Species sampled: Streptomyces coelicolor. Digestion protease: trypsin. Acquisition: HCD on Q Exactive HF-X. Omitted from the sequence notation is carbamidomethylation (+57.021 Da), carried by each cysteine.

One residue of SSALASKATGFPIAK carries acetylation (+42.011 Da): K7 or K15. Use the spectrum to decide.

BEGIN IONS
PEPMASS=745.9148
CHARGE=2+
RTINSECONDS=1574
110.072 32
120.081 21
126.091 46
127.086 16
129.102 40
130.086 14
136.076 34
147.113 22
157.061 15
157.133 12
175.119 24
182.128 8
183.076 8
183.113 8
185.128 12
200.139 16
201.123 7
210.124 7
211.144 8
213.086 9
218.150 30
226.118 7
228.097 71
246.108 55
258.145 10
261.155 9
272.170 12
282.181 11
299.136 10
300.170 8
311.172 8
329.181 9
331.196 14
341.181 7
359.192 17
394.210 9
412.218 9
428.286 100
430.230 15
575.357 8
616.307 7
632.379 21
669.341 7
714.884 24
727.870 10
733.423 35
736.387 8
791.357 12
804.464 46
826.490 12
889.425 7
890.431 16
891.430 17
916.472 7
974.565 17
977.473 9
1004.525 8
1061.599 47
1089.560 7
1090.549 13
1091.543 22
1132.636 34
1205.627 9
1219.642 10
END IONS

There is a fit between y4 at 428.286, y7 at 733.423 and y8 at 804.464 and K7, and none between y4 at 428.286, y7 at 733.423 and y8 at 804.464 and K15. Modified at K7: SSALASK(ac)ATGFPIAK.

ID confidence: 99%
Matched peaks: [(120.081, "immonium F"), (126.091, "immonium K(ac)-NH3"), (129.102, "y1-H2O"), (130.086, "y1-NH3"), (147.113, "y1"), (157.061, "b2-H2O"), (157.133, "int. AL-CO"), (185.128, "int. AL"), (200.139, "y2-H2O"), (201.123, "y2-NH3"), (211.144, "int. PI"), (218.150, "y2"), (228.097, "b3-H2O"), (246.108, "b3"), (258.145, "int. SK(ac)"), (282.181, "int. PIA"), (311.172, "int. ASK(ac)-H2O"), (329.181, "int. ASK(ac)"), (331.196, "a4"), (341.181, "b4-H2O"), (359.192, "b4"), (412.218, "b5-H2O"), (428.286, "y4"), (430.230, "b5"), (575.357, "y5"), (632.379, "y6"), (733.423, "y7"), (804.464, "y8"), (916.472, "b10"), (974.565, "y9"), (1061.599, "y10"), (1132.636, "y11")]